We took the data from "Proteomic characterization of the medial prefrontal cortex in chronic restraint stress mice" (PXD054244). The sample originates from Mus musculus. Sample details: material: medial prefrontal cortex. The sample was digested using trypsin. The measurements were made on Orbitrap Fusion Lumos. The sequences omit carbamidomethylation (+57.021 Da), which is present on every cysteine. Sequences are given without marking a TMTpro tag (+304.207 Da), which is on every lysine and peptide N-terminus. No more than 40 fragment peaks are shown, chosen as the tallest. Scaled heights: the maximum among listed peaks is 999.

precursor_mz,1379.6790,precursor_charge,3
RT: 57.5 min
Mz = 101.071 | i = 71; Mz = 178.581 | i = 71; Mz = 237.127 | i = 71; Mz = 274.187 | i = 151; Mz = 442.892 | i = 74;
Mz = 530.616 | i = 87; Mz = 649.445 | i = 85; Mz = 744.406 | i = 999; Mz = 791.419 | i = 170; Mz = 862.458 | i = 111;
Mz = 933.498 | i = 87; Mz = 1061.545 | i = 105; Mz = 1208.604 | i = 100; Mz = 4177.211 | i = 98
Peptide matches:
  EIEDAAQFATADPEPPLEELGYHIYSSDPPFEVR - 60%
Precursor neutral mass: 4136.015 Da
Identified fragments:
  101.071 imm. Q
  274.187 y2
  744.406 y6
  791.419 b4
  862.458 b5
  933.498 b6
  1061.545 b7
  1208.604 b8